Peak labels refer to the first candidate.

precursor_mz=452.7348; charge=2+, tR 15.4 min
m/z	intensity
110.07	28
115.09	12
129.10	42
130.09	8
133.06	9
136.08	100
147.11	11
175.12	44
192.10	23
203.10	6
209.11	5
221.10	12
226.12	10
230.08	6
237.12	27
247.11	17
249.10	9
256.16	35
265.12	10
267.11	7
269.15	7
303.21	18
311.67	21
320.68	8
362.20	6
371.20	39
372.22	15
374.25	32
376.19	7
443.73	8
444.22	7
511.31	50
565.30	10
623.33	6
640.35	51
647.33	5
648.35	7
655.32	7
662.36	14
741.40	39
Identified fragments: 175.12 y1; 303.21 y2; 374.25 y3; 511.31 y4; 256.16 y4^2+; 640.35 y5; 320.68 y5^2+; 741.40 y6; 371.20 y6^2+; 265.12 b2; 623.33 y5-17; 311.67 y5-18^2+; 362.20 y6-18^2+; 247.11 b2-18; 237.12 a2; 443.73 parent-18^2+; 444.22 parent-17^2+; 249.10 EH-18 internal; 267.11 EH internal; 110.07 immonium H; 136.08 immonium Y
Putative IDs: {"YTEHAKR": "99%"}
Modifications: none
Theoretical neutral mass: 903.4563 Da
Precursor error: -1.3 ppm
Matched intensity: 72%
Backbone bonds with an ion: 6 of 6
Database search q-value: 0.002
Taxon: Homo sapiens

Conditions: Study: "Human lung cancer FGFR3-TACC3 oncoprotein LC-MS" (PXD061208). Material from Homo sapiens was analysed. Experimental condition: strain: A549; material: cell lysate immunoprecipitate; genotype: FGFR3 overexpression; extract: anti-FLAG immunoprecipitation. The protease here was trypsin. The instrument in this experiment was Orbitrap Exploris 480; ions were fragmented by HCD.